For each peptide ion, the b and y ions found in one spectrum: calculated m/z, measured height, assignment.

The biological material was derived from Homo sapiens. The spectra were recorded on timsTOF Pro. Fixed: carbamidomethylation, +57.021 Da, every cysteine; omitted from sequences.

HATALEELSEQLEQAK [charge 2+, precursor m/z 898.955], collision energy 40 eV
209.103(42) [b2]
218.150(27) [y2]
310.151(100) [b3]
346.208(64) [y3]
381.188(35) [b4]
475.251(46) [y4]
494.272(41) [b5]
588.335(31) [y5]
623.315(46) [b6]
716.394(27) [y6]
752.357(30) [b7]
845.436(23) [y7]
865.441(32) [b8]
932.468(53) [y8]
952.473(6) [b9]
1045.552(6) [y9]
1081.516(37) [b10]
1174.595(15) [y10]
1209.575(8) [b11]
1303.638(34) [y11]
1416.722(20) [y12]
1451.701(43) [b13]
1487.759(18) [y13]
1659.844(18) [y15]

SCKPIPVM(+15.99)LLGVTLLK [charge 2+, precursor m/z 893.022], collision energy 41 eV
248.070(80) [b2]
376.165(100) [b3]
473.218(95) [b4]
474.329(51) [y4]
586.302(41) [b5]
743.503(55) [y7]
1199.743(11) [y11]
1409.880(26) [y13]

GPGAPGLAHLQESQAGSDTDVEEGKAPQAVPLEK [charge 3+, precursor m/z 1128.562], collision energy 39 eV
276.155(13) [y2]
486.292(16) [y4]
621.336(14) [b8]
656.398(21) [y6]
747.912(17) [y14++]
758.394(13) [b9]
881.509(16) [y8]
913.463(8) [y17++]
1059.490(10) [b22++]
1124.012(15) [b23++]
1128.553(100) [y22++]
1128.580(56) [b12]
1252.088(16) [b26++]
1300.615(7) [b27++]
1313.646(24) [y25++]
1449.697(17) [b30++]

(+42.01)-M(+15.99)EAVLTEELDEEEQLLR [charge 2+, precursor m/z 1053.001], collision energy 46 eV
190.053(43) [b1]
288.203(5) [y2]
319.096(71) [b2]
390.133(55) [b3]
401.287(24) [y3]
489.201(100) [b4]
529.346(23) [y4]
602.285(82) [b5]
658.388(22) [y5]
703.333(36) [b6]
787.431(12) [y6]
832.376(18) [b7]
916.473(14) [y7]
961.418(7) [b8]
1031.500(19) [y8]
1144.584(5) [y9]
1273.627(19) [y10]
1318.572(18) [b11]
1402.670(11) [y11]
1447.615(9) [b12]
1503.717(18) [y12]

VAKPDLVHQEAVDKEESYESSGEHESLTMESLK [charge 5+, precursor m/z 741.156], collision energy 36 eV
260.197(67) [y2]
299.208(48) [b3]
347.229(69) [y3]
396.261(70) [b4]
476.271(61) [y4]
494.782(58) [b9++]
559.304(67) [b10++]
587.792(84) [y10++]
594.822(26) [b11++]
607.312(65) [y5]
624.372(12) [b6]
644.356(46) [b12++]
680.824(44) [y12++]
701.870(96) [b13++]
708.360(82) [y6]
723.440(33) [b7]
724.340(57) [y13++]
765.917(36) [b14++]
767.856(59) [y14++]
821.444(27) [y7]
832.378(77) [y15++]
860.499(50) [b8]
908.476(90) [y8]
913.909(65) [y16++]
957.425(46) [y17++]
1020.008(50) [b18++]
1021.947(100) [y18++]
1037.518(39) [y9]
1086.468(50) [y19++]
1150.515(55) [y20++]
1174.577(10) [y10]
1303.620(19) [y11]
1360.641(24) [y12]

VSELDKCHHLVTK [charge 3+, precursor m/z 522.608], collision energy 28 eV
248.160(42) [y2]
299.190(5) [y5++]
316.150(33) [b3]
347.229(49) [y3]
367.719(25) [y6++]
460.313(22) [y4]
511.782(50) [y8++]
544.261(5) [b5]
569.295(45) [y9++]
597.372(24) [y5]
610.298(5) [b10++]
625.837(43) [y10++]
659.832(18) [b11++]
690.359(46) [y11++]
733.875(100) [y12++]
734.431(21) [y6]
832.387(25) [b7]
894.461(21) [y7]
969.446(14) [b8]
1022.556(16) [y8]
1137.583(10) [y9]
1219.589(24) [b10]
1250.667(4) [y10]

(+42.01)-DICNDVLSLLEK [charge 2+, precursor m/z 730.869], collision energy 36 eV
271.129(40) [b2]
276.155(33) [y2]
389.239(100) [y3]
431.159(55) [b3]
502.324(7) [y4]
545.202(18) [b4]
589.356(73) [y5]
660.229(57) [b5]
702.440(90) [y6]
759.298(34) [b6]
801.508(58) [y7]
872.382(35) [b7]
916.535(29) [y8]
1030.578(35) [y9]
1072.498(25) [b9]
1190.609(47) [y10]

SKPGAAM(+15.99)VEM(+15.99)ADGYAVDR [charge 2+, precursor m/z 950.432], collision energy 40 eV
313.187(64) [b3]
389.214(67) [y3]
441.246(61) [b5]
460.251(52) [y4]
512.283(57) [b6]
659.318(33) [b7]
680.336(56) [y6]
758.387(54) [b8]
795.363(11) [y7]
866.400(41) [y8]
887.429(24) [b9]
1034.464(56) [b10]
1142.478(16) [y10]
1220.529(100) [b12]
1241.547(50) [y11]

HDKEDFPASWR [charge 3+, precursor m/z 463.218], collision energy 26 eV
253.093(46) [b2]
361.198(86) [y2]
381.188(44) [b3]
448.230(99) [y3]
510.231(30) [b4]
519.267(44) [y4]
568.280(63) [y9++]
607.267(73) [b10++]
616.320(77) [y5]
625.258(61) [b5]
763.389(37) [y6]
772.326(100) [b6]
878.416(31) [y7]

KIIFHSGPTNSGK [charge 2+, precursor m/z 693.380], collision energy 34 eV
355.270(30) [b3]
502.339(69) [b4]
603.310(32) [y6]
639.398(56) [b5]
660.331(28) [y7]
747.363(100) [y8]
884.422(38) [y9]
1031.490(52) [y10]

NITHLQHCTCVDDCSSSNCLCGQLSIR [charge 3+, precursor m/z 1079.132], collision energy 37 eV
375.235(95) [y3]
488.319(45) [y4]
654.313(82) [y11++]
707.383(92) [b6]
833.430(61) [y7]
844.442(63) [b7]
1065.425(67) [b18++]
1105.521(100) [b9]
1201.983(67) [b20++]
1220.587(51) [y10]
1364.620(83) [b11]
1431.080(30) [b24++]

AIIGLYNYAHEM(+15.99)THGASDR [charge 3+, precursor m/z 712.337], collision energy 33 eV
298.213(13) [b3]
355.234(26) [b4]
448.215(34) [y4]
505.237(30) [y5]
578.744(34) [y10++]
614.262(73) [y11++]
642.295(24) [y6]
695.794(55) [y12++]
743.343(13) [y7]
834.347(25) [y14++]
890.889(34) [y15++]
919.400(37) [y16++]
975.942(100) [y17++]
1019.421(24) [y9]
1156.480(14) [y10]